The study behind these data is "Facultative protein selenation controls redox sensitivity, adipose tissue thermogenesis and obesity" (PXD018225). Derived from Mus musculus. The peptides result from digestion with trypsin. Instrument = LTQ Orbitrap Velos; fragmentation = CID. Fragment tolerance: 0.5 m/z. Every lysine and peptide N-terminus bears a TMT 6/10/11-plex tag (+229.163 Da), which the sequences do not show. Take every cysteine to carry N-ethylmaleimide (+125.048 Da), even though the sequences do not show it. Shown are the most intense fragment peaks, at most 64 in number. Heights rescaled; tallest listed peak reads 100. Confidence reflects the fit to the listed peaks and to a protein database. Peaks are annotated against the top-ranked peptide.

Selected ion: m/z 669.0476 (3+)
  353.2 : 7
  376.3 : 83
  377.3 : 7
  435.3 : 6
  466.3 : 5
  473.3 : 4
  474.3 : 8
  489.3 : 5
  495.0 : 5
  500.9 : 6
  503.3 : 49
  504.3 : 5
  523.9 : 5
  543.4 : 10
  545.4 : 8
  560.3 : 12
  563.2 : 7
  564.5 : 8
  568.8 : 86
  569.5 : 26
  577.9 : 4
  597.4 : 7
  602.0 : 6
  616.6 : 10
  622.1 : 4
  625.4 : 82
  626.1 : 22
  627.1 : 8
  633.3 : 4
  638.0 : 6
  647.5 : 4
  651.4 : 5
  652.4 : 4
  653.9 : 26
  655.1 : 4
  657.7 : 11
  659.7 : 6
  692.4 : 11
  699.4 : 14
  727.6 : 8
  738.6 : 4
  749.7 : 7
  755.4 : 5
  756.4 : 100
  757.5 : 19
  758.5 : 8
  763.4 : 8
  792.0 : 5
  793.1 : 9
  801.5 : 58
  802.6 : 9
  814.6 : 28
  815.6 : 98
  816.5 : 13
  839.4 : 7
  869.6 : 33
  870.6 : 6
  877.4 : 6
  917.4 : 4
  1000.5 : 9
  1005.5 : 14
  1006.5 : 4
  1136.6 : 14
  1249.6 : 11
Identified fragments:
376.3	y1 +K
489.3	y2 +I
699.4	y4 +D[Dehydrated]L
756.4	y5 +G
869.6	y6 +L
435.3	y6²⁺
1000.5	y7 +M
500.9	y7²⁺
657.7	y10²⁺ +ANQ
563.2	b3 +AYV
692.4	b4 +E
763.4	b5 +A
877.4	b6 +N
1005.5	b7 +Q
503.3	b7²⁺
1136.6	b8 +M
568.8	b8²⁺
1249.6	b9 +L
625.4	b9²⁺
653.9	b10²⁺ +G
815.6	b13²⁺ +D[Dehydrated]LI
377.3	y1 iso1
757.5	y5 iso1
870.6	y6 iso1
1006.5	b7 iso1
Top candidate: AYVEANQMLGD[Dehydrated]LIK
ID confidence: 90%
Modifications: dehydration on D11; Monoisotopic mass: 2004.1120 Da; Mass error: +4.5 ppm; Matched intensity: 66%; Observed mass: 2004.121 Da; Order not fixed by the main ion series: A1-V3, D11-L12